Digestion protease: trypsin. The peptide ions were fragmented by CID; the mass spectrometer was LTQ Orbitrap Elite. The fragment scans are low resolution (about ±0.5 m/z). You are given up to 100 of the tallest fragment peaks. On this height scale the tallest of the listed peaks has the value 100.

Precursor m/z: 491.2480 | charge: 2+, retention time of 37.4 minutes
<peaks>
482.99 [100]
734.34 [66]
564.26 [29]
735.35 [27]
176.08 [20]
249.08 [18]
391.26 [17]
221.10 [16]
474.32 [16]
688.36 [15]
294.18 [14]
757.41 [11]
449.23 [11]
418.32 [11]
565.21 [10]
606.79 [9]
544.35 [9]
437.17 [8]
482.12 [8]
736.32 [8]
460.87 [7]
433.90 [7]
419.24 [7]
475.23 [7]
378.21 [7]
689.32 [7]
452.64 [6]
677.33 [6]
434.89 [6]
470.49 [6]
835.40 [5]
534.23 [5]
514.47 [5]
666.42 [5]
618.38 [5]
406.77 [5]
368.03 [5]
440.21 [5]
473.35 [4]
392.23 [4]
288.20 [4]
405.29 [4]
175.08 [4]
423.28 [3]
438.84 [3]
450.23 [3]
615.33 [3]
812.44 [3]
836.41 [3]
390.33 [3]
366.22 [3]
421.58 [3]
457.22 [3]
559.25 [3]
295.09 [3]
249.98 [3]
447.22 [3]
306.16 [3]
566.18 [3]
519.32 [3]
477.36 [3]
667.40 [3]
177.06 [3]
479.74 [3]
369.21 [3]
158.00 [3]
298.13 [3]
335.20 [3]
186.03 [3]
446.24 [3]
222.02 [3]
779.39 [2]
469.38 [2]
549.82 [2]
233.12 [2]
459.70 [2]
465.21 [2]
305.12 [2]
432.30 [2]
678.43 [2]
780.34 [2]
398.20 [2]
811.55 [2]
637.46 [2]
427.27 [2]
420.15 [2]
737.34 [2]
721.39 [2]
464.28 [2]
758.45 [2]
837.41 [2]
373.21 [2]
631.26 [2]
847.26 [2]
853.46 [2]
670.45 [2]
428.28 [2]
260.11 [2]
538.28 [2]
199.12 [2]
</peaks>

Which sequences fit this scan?
1. DSIKDEFK | 0.99

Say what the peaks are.
  294.18 y2
  423.28 y3
  666.42 y5
  779.39 y6
  559.25 b5
  688.36 b6
  835.40 b7
  418.32 b7^2
  298.13 b3-H2O
  175.08 a2
  288.20 a3
  667.40 y5+i
  689.32 b6+i
  836.41 b7+i

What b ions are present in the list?
b5, b6 and b7.

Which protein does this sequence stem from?
Dihydrolipoamide acetyltransferase component of pyruvate dehydrogenase complex (HNR31_000135, A0A7W0BWX4), residues 250 to 257.